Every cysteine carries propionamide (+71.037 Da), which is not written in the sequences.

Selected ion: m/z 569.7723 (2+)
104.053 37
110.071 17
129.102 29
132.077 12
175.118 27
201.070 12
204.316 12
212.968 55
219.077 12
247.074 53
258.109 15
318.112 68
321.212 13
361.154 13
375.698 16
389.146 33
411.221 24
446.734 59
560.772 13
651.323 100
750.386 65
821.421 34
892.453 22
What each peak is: 175.118: y1 +R; 651.323: y5; 750.386: y6 +V; 375.698: y6 2+; 821.421: y7 +A; 411.221: y7 2+; 892.453: y8 +A; 446.734: y8 2+; 247.074: b2 +MD; 318.112: b3 +A; 389.146: b4 +A; 219.077: a2; 361.154: a4; 560.772: p-H2O 2+; 258.109: DAA internal; 104.053: imm M
Proposed peptides: {"MDAAVSSCKR": "99%"}
Modified residues: only the fixed ones
Backbone bonds with an ion: 5 of 9
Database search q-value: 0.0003
Organism: Bos taurus
Neutral mass: 1137.530 Da
Specificity: one end was not made by the enzyme

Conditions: This one is from Bos taurus. Recorded for this sample: strain: German Holstein; material: kidney cortex and medulla; medium: total mixed ration, 15% crude protein. Proteins were cut into peptides with trypsin. What were the spectra measured on? Q Exactive HF.